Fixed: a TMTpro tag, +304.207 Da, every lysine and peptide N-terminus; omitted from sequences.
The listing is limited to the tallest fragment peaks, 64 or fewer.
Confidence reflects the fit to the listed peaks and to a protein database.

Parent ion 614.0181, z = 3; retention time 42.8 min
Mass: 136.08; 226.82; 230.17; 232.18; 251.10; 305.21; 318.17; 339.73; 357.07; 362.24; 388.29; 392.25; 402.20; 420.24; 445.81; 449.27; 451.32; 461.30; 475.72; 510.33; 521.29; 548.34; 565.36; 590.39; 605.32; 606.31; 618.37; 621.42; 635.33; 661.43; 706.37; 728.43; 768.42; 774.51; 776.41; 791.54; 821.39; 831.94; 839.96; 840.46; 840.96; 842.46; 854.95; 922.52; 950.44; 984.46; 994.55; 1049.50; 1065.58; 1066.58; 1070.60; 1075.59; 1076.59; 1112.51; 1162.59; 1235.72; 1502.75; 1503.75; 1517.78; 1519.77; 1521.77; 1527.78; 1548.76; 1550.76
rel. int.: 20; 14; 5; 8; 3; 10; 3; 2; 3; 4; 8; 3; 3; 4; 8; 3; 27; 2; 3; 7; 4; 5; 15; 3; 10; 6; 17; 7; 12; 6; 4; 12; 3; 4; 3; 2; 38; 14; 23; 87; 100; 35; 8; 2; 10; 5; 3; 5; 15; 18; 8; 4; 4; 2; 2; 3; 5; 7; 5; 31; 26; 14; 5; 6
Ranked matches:
- GQDSEEVIAKR	99%
PTMs: only the fixed ones
Precursor error: -1.2 ppm
Matched intensity: 18%
Bond coverage: 6 of 10
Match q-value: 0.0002
Residues whose order the peaks leave open: Q2-D3, S4-E5, A9-R11
Fragment annotation: 305.21: tag ion; 339.73: y3 2+; 362.24: b1; 445.81: y5 2+; 510.33: y6 2+; 590.39: y2-NH3; 605.32: b3; 618.37: y8 2+; 661.43: y3-NH3; 774.51: y4-NH3; 791.54: y4; 821.39: b5; 950.44: b6; 1049.50: b7; 1162.59: b8; 1235.72: y8
Probable co-eluting peptide: SENADYQYNK [z=3] - 451.32: y1; 521.29: b2; 565.36: y2; 635.33: b3; 706.37: b4; 728.43: y3; 984.46: b6; 1112.51: b7

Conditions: Cleaved with trypsin. The data come from Orbitrap Fusion Lumos.